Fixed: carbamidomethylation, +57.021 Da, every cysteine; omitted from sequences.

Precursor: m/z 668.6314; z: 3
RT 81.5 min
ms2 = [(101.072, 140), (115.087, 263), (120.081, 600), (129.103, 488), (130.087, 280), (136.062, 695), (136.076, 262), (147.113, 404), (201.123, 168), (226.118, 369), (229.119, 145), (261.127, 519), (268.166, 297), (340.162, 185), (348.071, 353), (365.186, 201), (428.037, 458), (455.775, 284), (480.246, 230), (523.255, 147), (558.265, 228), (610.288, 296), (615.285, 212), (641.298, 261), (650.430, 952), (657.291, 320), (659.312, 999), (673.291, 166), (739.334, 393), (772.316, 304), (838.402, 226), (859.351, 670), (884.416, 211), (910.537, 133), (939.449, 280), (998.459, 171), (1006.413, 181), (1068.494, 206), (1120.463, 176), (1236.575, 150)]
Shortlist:
1. DNRTATPQNFSN(+0.98)YESMK, almost certain
PTMs: deamidation on N12
Molecular formula: C83H126N24O32S
Error: +1.6 ppm
Matched intensity: 58%
Bond coverage: 9 of 16
Source protein: Acyl-coenzyme A synthetase ACSM3, mitochondrial (ACSM3, Q53FZ2)
Explained peaks: 101.072 -> Q immonium, 120.081 -> F immonium, 129.103 -> y1-H2O, 130.087 -> y1-NH3, 136.076 -> Y immonium, 147.113 -> y1, 226.118 -> PQ internal, 261.127 -> y2-NH3, 340.162 -> PQN internal, 365.186 -> y3, 558.265 -> b5, 641.298 -> b6-H2O, 657.291 -> y5, 659.312 -> b6, 673.291 -> y11++, 739.334 -> b7-NH3, 772.316 -> y6, 859.351 -> y7, 884.416 -> b8, 998.459 -> b9, 1006.413 -> y8, 1120.463 -> y9

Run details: Taxonomy: Homo sapiens. Sample conditions: method: Q Exactive, LC-MS/MS. The digestion used trypsin. Fragmentation by HCD.